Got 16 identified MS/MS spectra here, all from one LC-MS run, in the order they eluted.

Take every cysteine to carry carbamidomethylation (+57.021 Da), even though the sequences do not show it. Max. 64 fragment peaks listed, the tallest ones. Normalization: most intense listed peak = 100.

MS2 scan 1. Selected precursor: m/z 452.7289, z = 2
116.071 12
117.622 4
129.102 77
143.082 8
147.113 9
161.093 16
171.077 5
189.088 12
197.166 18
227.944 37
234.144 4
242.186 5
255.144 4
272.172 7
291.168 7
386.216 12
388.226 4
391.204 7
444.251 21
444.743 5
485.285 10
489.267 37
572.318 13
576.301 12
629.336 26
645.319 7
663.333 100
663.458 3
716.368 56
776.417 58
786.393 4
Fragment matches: 272.172: y(2), 386.216: y(3), 485.285: y(4), 572.318: y(5), 629.336: y(6), 716.368: y(7), 189.088: b(2), 255.144: y(2)-NH3, 171.077: b(2)-H2O, 161.093: a(2)
Proposed sequence: STSGSVNPR
Confidence: 99%
Other contenders: none
Precursor mass error: +2.5 ppm
Backbone bonds with an ion: 6 of 8
Taxon: Heterocephalus glaber
Precursor neutral mass: 903.443 Da
Stretches of unproven order: S1-T2, P8-R9

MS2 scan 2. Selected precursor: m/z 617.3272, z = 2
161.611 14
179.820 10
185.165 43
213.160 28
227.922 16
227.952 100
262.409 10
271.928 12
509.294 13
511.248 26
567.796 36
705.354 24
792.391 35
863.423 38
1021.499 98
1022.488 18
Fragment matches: 705.354: y(6), 792.391: y(7), 863.423: y(8), 1021.499: y(10), 511.248: y(10)++, 567.796: y(11)++, 213.160: b(2), 185.165: a(2)
Proposed sequence: VLGTASSEEGRK
Confidence: 90%
Other contenders: none
Precursor mass error: +3.1 ppm
Backbone bonds with an ion: 5 of 11
Taxon: Heterocephalus glaber
Precursor neutral mass: 1232.640 Da
Stretches of unproven order: G3-T4, S7-K12

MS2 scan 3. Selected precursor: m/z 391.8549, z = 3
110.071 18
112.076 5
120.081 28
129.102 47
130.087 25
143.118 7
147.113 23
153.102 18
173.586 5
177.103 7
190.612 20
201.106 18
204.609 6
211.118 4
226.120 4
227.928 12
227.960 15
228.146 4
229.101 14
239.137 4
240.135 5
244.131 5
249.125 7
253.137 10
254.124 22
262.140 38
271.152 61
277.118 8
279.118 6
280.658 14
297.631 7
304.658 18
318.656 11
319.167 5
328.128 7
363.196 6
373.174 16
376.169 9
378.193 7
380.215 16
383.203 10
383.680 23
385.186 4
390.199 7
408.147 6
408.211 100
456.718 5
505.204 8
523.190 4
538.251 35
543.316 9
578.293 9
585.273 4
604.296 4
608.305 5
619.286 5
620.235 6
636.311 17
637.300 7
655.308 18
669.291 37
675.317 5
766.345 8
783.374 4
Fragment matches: 147.113: y(1), 262.140: y(2), 538.251: y(4), 669.291: y(5), 766.345: y(6), 383.680: y(6)++, 271.152: b(2), 408.211: b(3), 204.609: b(3)++, 253.137: b(4)++, 318.656: b(5)++, 783.374: b(6), 129.102: y(1)-H2O, 130.087: y(1)-NH3, 244.131: y(2)-H2O, 373.174: y(3)-H2O, 254.124: b(2)-NH3, 390.199: b(3)-H2O, 380.215: a(3), 201.106: int(PM-CO), 229.101: int(PM), 249.125: int(FE-CO), 277.118: int(FE), 279.118: int(MF), 376.169: int(PMF), 523.190: int(MFED), 620.235: int(PMFED), 110.071: H immonium, 120.081: F immonium
Proposed sequence: NRHPMFEDK
Confidence: 99%
Other contenders: none
Precursor mass error: +2.7 ppm
Backbone bonds with an ion: 7 of 8
Precursor neutral mass: 1172.543 Da
Stretches of unproven order: N1-R2

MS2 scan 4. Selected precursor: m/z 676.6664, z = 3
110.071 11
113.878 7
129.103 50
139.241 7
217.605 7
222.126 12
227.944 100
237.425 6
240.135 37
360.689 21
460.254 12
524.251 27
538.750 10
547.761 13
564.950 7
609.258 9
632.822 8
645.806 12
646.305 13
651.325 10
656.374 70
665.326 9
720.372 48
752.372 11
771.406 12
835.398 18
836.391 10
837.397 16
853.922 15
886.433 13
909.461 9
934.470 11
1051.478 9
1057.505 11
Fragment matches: 524.251: y(4), 720.372: y(6), 360.689: y(6)++, 835.398: y(7), 934.470: y(8), 547.761: b(10)++, 853.922: b(16)++, 460.254: y(4)-CH4SO, 656.374: y(6)-CH4SO, 240.135: b(2)-H2O, 645.806: b(12)-H2O++, 646.305: b(12)-NH3++, 110.071: H immonium
Proposed sequence: EKSVQQHAGEVDPVTTM[Oxidation]R
Confidence: 90%
Other contenders: none
Precursor mass error: +1.6 ppm
Backbone bonds with an ion: 5 of 17
Taxon: Heterocephalus glaber
Precursor neutral mass: 2026.977 Da
Stretches of unproven order: E1-E10, P13-V14, M17-R18

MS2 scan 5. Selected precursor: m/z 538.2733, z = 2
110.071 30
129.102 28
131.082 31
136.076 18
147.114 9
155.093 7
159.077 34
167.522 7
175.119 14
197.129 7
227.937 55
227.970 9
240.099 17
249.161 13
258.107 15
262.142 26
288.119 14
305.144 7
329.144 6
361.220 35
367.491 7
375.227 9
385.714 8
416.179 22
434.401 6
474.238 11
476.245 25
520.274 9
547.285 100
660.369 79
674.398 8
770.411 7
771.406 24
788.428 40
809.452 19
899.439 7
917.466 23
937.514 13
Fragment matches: 175.119: y(1), 361.220: y(3), 476.245: y(4), 547.285: y(5), 660.369: y(6), 788.428: y(7), 917.466: y(8), 159.077: b(2), 288.119: b(3), 416.179: b(4), 770.411: y(7)-H2O, 771.406: y(7)-NH3, 385.714: y(7)-H2O++, 131.082: a(2), 240.099: int(EQ-H2O), 258.107: int(EQ), 329.144: int(AEQ)
Proposed sequence: SAEQIADSVR
Confidence: 99%
Other contenders: none
Precursor mass error: +1.4 ppm
Backbone bonds with an ion: 7 of 9
Taxon: Heterocephalus glaber
Precursor neutral mass: 1074.532 Da
Stretches of unproven order: S1-A2, S8-V9

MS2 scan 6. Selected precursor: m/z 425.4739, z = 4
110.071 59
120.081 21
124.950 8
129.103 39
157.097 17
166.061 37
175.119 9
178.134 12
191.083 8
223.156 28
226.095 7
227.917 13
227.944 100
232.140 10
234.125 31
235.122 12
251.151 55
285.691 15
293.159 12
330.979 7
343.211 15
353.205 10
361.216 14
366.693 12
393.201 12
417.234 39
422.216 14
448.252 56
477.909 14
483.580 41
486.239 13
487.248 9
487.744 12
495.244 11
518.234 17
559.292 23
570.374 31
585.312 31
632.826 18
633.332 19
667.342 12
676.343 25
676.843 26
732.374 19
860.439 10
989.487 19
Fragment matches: 175.119: y(1), 361.216: y(3), 448.252: y(4), 585.312: y(5), 293.159: y(5)++, 732.374: y(6), 366.693: y(6)++, 860.439: y(7), 989.487: y(8), 495.244: y(8)++, 559.292: y(9)++, 632.826: y(10)++, 422.216: y(10)+++, 676.343: y(11)++, 483.580: y(12)+++, 251.151: b(2), 343.211: y(3)-H2O, 486.239: y(8)-H2O++, 667.342: y(11)-H2O++, 223.156: a(2), 110.071: H immonium, 120.081: F immonium, 633.332: y(10)++ isotope, 676.843: y(11)++ isotope
Proposed sequence: LHPSFKEQFHSSVR
Confidence: 99%
Other contenders: none
Precursor mass error: +1.6 ppm
Backbone bonds with an ion: 11 of 13
Taxon: Heterocephalus glaber
Precursor neutral mass: 1697.866 Da
Stretches of unproven order: L1-H2, S12-V13

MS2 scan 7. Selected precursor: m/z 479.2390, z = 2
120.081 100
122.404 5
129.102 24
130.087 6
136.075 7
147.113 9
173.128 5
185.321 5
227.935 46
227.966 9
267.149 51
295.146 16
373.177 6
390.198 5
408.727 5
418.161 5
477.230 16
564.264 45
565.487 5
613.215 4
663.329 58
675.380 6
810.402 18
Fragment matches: 147.113: y(1), 390.198: y(3), 477.230: y(4), 564.264: y(5), 663.329: y(6), 810.402: y(7), 295.146: b(2), 129.102: y(1)-H2O, 130.087: y(1)-NH3, 373.177: y(3)-NH3, 267.149: a(2), 418.161: int(SSNE), 120.081: F immonium
Proposed sequence: FFVSSNEK
Confidence: 99%
Other contenders: none
Precursor mass error: +3.2 ppm
Backbone bonds with an ion: 6 of 7
Taxon: Heterocephalus glaber
Precursor neutral mass: 956.463 Da
Stretches of unproven order: N6-E7

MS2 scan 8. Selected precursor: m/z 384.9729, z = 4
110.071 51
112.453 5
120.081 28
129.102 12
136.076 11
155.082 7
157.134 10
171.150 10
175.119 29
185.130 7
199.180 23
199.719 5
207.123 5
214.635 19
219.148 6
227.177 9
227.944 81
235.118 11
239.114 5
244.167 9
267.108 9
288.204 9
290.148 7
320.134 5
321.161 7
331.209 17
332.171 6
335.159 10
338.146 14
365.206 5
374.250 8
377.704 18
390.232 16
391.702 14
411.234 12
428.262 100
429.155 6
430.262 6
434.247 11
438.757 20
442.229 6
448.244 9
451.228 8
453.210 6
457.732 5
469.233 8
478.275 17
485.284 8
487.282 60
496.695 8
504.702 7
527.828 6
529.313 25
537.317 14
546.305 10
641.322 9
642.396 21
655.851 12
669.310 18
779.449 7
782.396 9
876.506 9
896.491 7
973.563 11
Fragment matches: 175.119: y(1), 331.209: y(3), 428.262: y(4), 214.635: y(4)++, 529.313: y(5), 642.396: y(6), 779.449: y(7), 390.232: y(7)++, 876.506: y(8), 438.757: y(8)++, 973.563: y(9), 487.282: y(9)++, 655.851: y(12)++, 227.177: b(2), 448.244: b(8)++, 411.234: y(4)-NH3, 478.275: y(9)-H2O++, 546.305: b(5)-H2O, 199.180: a(2), 155.082: int(PG), 157.134: int(LA-CO), 185.130: int(LA), 207.123: int(HP-CO), 235.118: int(HP), 239.114: int(EH-CO), 267.108: int(EH), 320.134: int(AEH-H2O), 332.171: int(HPP), 338.146: int(AEH), 451.228: int(LAEH), 469.233: int(HPPH), 110.071: H immonium
Proposed sequence: LLAEHPPHLTPGVR
Confidence: 99%
Other contenders: none
Precursor mass error: +3.4 ppm
Backbone bonds with an ion: 9 of 13
Taxon: Heterocephalus glaber
Precursor neutral mass: 1535.862 Da
Stretches of unproven order: A3-H5, G12-V13

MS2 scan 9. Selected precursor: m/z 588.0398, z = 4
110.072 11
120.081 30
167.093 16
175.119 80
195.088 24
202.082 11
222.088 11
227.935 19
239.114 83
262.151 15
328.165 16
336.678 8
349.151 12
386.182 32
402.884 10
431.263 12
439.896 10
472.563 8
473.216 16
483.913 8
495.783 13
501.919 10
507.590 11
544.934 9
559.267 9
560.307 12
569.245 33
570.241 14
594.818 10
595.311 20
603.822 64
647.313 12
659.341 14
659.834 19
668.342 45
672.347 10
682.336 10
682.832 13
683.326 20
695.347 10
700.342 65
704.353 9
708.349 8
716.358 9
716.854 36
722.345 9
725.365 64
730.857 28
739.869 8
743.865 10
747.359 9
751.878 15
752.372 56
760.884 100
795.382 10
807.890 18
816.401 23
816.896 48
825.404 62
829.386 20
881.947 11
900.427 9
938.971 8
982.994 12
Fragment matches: 175.119: y(1), 431.263: y(6)++, 495.783: y(7)++, 560.307: y(8)++, 603.822: y(9)++, 402.884: y(9)+++, 668.342: y(10)++, 725.365: y(11)++, 483.913: y(11)+++, 760.884: y(12)++, 507.590: y(12)+++, 825.404: y(13)++, 881.947: y(14)++, 938.971: y(15)++, 704.353: y(17)+++, 239.114: b(2), 386.182: b(3), 473.216: b(4), 700.342: b(6), 829.386: b(7), 900.427: b(8), 594.818: y(9)-H2O++, 595.311: y(9)-NH3++, 659.341: y(10)-H2O++, 659.834: y(10)-NH3++, 716.358: y(11)-H2O++, 716.854: y(11)-NH3++, 751.878: y(12)-H2O++, 752.372: y(12)-NH3++, 816.401: y(13)-H2O++, 816.896: y(13)-NH3++, 569.245: b(5)-H2O, 682.336: b(6)-H2O, 672.347: a(6), 202.082: int(SN), 349.151: int(FSN), 110.072: H immonium, 120.081: F immonium
Proposed sequence: THFSNIEANESEEVRQFRR
Confidence: 99%
Other contenders: none
Precursor mass error: +1.8 ppm
Backbone bonds with an ion: 13 of 18
Precursor neutral mass: 2348.130 Da
Stretches of unproven order: T1-H2, V14-R18

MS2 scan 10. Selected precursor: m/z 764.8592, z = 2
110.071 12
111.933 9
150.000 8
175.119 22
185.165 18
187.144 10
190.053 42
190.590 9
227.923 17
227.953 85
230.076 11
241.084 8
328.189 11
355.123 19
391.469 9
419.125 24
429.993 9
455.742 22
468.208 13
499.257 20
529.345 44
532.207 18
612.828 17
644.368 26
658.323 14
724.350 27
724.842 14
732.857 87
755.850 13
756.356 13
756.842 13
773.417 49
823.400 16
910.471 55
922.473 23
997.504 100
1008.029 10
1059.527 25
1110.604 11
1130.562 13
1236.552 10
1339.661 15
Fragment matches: 175.119: y(1), 529.345: y(4), 644.368: y(5), 773.417: y(6), 910.471: y(7), 455.742: y(7)++, 997.504: y(8), 499.257: y(8)++, 1110.604: y(9), 612.828: y(10)++, 1339.661: y(11), 190.053: b(1), 419.125: b(3), 532.207: b(4), 241.084: b(2)-CH4SO, 355.123: b(3)-CH4SO, 468.208: b(4)-CH4SO, 732.857: precursor-CH4SO++, 755.850: precursor-H2O++, 756.356: precursor-NH3++, 230.076: int(DN), 110.071: H immonium
Proposed sequence: [Acetyl]-M[Oxidation]DNLSHEDIQLR
Confidence: 85%
Other contenders: [Acetyl]-M[Oxidation]DNLSHEDLQLR (10%)
Mass alone cannot separate the I and L versions.
Precursor mass error: +3.3 ppm
Backbone bonds with an ion: 9 of 11
Precursor neutral mass: 1527.704 Da
Stretches of unproven order: I9-L11

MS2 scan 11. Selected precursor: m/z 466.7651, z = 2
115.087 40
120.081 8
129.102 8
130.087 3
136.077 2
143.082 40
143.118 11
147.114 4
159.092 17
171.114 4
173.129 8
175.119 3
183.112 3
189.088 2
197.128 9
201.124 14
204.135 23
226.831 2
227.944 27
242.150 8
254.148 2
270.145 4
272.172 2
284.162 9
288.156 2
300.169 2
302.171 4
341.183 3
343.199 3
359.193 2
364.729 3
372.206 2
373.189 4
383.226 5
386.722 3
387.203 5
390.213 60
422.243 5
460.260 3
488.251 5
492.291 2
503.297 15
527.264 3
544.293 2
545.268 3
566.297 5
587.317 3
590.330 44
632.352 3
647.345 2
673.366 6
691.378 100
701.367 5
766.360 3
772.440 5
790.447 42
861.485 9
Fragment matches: 147.114: y(1), 204.135: y(2), 390.213: y(3), 503.297: y(4), 590.330: y(5), 691.378: y(6), 790.447: y(7), 861.485: y(8), 143.082: b(2), 242.150: b(3), 343.199: b(4), 129.102: y(1)-H2O, 130.087: y(1)-NH3, 372.206: y(3)-H2O, 373.189: y(3)-NH3, 673.366: y(6)-H2O, 772.440: y(7)-H2O, 386.722: y(7)-H2O++, 422.243: y(8)-H2O++, 115.087: a(2), 143.118: int(AV-CO), 171.114: int(AV), 173.129: int(VT-CO), 183.112: int(VT-H2O), 189.088: int(TS), 201.124: int(VT), 270.145: int(VTS-H2O), 284.162: int(TSL-H2O), 288.156: int(VTS), 300.169: int(LW), 302.171: int(TSL), 359.193: int(AVTS), 387.203: int(SLW), 488.251: int(TSLW), 159.092: W immonium
Proposed sequence: AAVTSLWGK
Confidence: 99%
Other contenders: none
Precursor mass error: +3.1 ppm
Backbone bonds with an ion: 8 of 8
Precursor neutral mass: 931.516 Da
Stretches of unproven order: none

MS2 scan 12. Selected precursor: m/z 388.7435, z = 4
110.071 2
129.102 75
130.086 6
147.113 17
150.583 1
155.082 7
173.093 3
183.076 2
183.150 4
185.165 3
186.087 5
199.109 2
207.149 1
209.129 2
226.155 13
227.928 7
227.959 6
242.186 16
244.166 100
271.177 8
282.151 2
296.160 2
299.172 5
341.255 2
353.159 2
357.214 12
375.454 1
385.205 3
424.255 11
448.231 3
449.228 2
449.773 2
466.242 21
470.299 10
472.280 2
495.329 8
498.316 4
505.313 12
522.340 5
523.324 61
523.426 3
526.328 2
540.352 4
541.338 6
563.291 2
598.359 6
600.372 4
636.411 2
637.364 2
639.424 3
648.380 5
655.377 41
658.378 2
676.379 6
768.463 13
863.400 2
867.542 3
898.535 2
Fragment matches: 147.113: y(1), 244.166: y(2), 472.280: y(4), 600.372: y(5), 898.535: y(9), 449.773: y(9)++, 541.338: b(5), 768.463: b(8), 129.102: y(1)-H2O, 130.086: y(1)-NH3, 226.155: y(2)-H2O, 183.076: b(2)-H2O, 296.160: b(3)-H2O, 424.255: b(4)-H2O, 523.324: b(5)-H2O, 636.411: b(6)-H2O, 173.093: a(2), 186.087: int(GGA), 242.186: int(LK), 299.172: int(LGGA), 341.255: int(LKV), 357.214: int(KLD), 470.299: int(LKLD)
Proposed sequence: EALKVLGGALKLDPK
Confidence: 99%
Other contenders: none
Precursor mass error: +3.4 ppm
Backbone bonds with an ion: 7 of 14
Precursor neutral mass: 1550.945 Da
Stretches of unproven order: E1-V5, A9-L10, L12-D13

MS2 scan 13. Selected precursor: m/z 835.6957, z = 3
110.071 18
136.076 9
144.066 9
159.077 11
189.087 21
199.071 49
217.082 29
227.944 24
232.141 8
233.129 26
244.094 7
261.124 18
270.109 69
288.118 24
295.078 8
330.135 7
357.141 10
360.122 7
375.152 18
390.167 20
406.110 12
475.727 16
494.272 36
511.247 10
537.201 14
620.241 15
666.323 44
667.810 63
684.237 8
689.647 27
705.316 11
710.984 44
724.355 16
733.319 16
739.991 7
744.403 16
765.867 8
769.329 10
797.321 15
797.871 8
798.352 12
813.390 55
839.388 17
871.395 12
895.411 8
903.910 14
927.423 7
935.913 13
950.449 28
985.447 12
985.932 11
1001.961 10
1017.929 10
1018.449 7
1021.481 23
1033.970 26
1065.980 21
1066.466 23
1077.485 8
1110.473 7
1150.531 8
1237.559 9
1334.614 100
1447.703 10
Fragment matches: 232.141: y(2), 494.272: y(4), 666.323: y(6), 813.390: y(7), 950.449: y(8), 475.727: y(8)++, 1021.481: y(9), 511.247: y(9)++, 1150.531: y(10), 1237.559: y(11), 1334.614: y(12), 667.810: y(12)++, 1447.703: y(13), 724.355: y(13)++, 797.871: y(14)++, 871.395: y(15)++, 935.913: y(16)++, 1065.980: y(18)++, 739.991: y(19)+++, 217.082: b(2), 288.118: b(3), 375.152: b(4), 765.867: y(14)-CH4SO++, 839.388: y(15)-CH4SO++, 903.910: y(16)-CH4SO++, 1033.970: y(18)-CH4SO++, 199.071: b(2)-H2O, 270.109: b(3)-H2O, 357.141: b(4)-H2O, 189.087: a(2), 159.077: int(AS), 233.129: int(PY-CO), 261.124: int(PY), 295.078: int(M[Oxidation]M[Oxidation]), 390.167: int(PYE), 537.201: int(PYEM[Oxidation]), 684.237: int(PYEM[Oxidation]M[Oxidation]), 797.321: int(PYEM[Oxidation]M[Oxidation]L), 110.071: H immonium, 136.076: Y immonium
Proposed sequence: DTASPYEM[Oxidation]M[Oxidation]LPSEAHFGDYVGR
Confidence: 99%
Other contenders: none
Precursor mass error: +1.1 ppm
Backbone bonds with an ion: 16 of 21
Precursor neutral mass: 2504.065 Da
Stretches of unproven order: D1-T2, P5-Y6, G17-D18, Y19-V20, G21-R22

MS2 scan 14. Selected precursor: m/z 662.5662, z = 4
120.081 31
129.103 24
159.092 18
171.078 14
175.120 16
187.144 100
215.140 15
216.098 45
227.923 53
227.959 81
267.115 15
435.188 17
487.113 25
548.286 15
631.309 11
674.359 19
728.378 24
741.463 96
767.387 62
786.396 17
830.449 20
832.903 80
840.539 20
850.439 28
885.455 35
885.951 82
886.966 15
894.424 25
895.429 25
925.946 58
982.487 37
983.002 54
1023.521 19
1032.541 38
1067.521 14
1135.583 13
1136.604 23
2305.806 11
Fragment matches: 175.120: y(1), 548.286: y(4), 674.359: y(11)++, 767.387: y(13)++, 832.903: y(14)++, 925.946: y(15)++, 982.487: y(16)++, 216.098: b(2), 435.188: int(SSM[Oxidation]L), 120.081: F immonium, 159.092: W immonium
Proposed sequence: TNFSSM[Oxidation]LWMGEAREDSIKEIMR
Confidence: 90%
Other contenders: none
Precursor mass error: +4.4 ppm
Backbone bonds with an ion: 8 of 21
Precursor neutral mass: 2646.236 Da
Stretches of unproven order: T1-N2, F3-M6, G10-E11, A12-K18, E19-M21

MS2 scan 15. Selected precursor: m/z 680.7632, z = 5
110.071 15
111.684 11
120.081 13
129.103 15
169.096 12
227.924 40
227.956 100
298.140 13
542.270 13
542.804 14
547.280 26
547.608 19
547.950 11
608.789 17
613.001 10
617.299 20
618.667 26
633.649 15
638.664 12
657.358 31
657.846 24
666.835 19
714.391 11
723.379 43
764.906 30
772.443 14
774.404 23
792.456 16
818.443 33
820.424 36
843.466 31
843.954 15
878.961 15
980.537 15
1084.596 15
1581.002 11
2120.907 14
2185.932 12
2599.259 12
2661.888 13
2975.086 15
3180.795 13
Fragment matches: 772.443: y(7), 843.466: y(8), 980.537: y(9), 657.358: y(12)++, 878.961: y(17)++, 618.667: y(18)+++, 617.299: b(11)++, 666.835: b(12)++, 723.379: b(13)++, 608.789: b(11)-NH3++, 764.906: b(14)-H2O++, 110.071: H immonium
Proposed sequence: EGQHPAQLRTDVLTPAGTTIYGLHALEQGGLR
Confidence: 90%
Other contenders: none
Precursor mass error: +3.0 ppm
Backbone bonds with an ion: 9 of 31
Taxon: Heterocephalus glaber
Precursor neutral mass: 3398.780 Da
Stretches of unproven order: E1-D11, A16-I20, Y21-L23, L26-R32

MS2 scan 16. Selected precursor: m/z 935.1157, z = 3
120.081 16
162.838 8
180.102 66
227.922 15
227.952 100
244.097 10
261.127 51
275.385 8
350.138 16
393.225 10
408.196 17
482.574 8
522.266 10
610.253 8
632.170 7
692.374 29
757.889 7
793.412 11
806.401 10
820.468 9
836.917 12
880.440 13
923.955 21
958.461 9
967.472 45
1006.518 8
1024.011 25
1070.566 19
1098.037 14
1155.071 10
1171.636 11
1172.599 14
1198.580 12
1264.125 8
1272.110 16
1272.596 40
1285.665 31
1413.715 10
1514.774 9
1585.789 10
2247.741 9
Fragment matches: 393.225: y(3), 522.266: y(4), 692.374: y(6), 820.468: y(7), 1070.566: y(9), 1285.665: y(11), 1413.715: y(12), 1514.774: y(13), 757.889: y(13)++, 1585.789: y(14), 793.412: y(14)++, 836.917: y(15)++, 880.440: y(16)++, 923.955: y(17)++, 967.472: y(18)++, 1024.011: y(19)++, 1155.071: y(21)++, 1198.580: y(22)++, 1272.110: y(23)++, 261.127: b(2), 408.196: b(3), 610.253: b(5), 958.461: y(18)-H2O++, 350.138: int(FSD), 120.081: F immonium
Proposed sequence: LM[Oxidation]FSDFLSSSSATQNTSYKGLEAFR
Confidence: 99%
Other contenders: none
Precursor mass error: +2.9 ppm
Backbone bonds with an ion: 18 of 24
Taxon: Heterocephalus glaber
Precursor neutral mass: 2802.325 Da
Stretches of unproven order: L1-M2, N15-T16, S17-Y18, G20-L21, A23-R25

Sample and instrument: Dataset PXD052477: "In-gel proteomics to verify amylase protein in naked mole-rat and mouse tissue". The study's record names Mus musculus and Heterocephalus glaber. Recorded for this sample: extract: in-gel tryptic digest. Proteins were cut into peptides with trypsin. These are HCD spectra acquired on Orbitrap Exploris 480.